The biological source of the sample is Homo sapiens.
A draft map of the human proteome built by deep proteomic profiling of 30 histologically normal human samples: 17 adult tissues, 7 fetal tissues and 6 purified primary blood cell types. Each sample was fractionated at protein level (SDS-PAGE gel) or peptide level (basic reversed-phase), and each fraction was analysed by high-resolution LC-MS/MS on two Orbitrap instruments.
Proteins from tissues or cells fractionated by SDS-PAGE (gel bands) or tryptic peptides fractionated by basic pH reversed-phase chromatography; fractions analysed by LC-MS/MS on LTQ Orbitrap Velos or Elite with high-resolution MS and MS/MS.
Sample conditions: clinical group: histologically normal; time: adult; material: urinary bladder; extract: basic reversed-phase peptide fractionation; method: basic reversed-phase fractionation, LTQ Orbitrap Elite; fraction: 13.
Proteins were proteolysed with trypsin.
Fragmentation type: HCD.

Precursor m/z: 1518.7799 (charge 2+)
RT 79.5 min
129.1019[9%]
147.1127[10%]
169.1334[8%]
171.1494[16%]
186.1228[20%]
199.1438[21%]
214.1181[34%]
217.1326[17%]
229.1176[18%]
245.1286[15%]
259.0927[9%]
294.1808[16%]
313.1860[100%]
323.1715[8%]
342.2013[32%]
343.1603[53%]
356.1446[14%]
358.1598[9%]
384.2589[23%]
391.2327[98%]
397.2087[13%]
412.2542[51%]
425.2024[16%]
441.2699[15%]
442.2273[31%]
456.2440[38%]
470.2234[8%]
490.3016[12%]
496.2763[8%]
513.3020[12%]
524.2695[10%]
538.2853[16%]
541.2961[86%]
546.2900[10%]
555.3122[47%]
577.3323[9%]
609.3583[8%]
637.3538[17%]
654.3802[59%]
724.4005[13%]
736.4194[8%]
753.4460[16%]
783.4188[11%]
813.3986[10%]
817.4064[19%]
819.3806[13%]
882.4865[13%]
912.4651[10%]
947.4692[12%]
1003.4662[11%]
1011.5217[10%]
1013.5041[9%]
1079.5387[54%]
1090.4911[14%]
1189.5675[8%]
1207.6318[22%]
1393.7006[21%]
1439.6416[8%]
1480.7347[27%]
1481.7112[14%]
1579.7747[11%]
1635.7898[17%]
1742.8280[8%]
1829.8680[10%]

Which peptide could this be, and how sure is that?
VVNVEIVEEPVSYVSGEKPEEFSVPFK [near certain, 99%]

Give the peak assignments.
y1-H2O	129.1019
y1	147.1127
a2	171.1494
internal VN-CO	186.1228
b2	199.1438
internal VN	214.1181
internal PF-CO	217.1326
internal VE	229.1176
internal PF	245.1286
internal EE	259.0927
y2	294.1808
b3	313.1860
internal VEI	342.2013
internal NVE	343.1603
internal EEP	356.1446
internal VEE	358.1598
a4	384.2589
y3	391.2327
b4	412.2542
internal VEIV	441.2699
internal VNVE	442.2273
internal NVEI	456.2440
y4	490.3016
a5	513.3020
b5-NH3	524.2695
b5	541.2961
internal PVSYV	546.2900
y5	577.3323
b6-NH3	637.3538
b6	654.3802
y6	724.4005
b7-NH3	736.4194
b7	753.4460
b8	882.4865
b9	1011.5217
y18++	1013.5041
y9	1079.5387
y10	1207.6318
y12	1393.7006
y13	1480.7347

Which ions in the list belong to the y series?
y1, y2, y3, y4, y5, y6, y9, y10, y12, y13 and y18.

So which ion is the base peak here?
The ion b3 accounts for m/z 313.1860: the first 3 residues (VVN), charge 1+.

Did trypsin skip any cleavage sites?
Zero.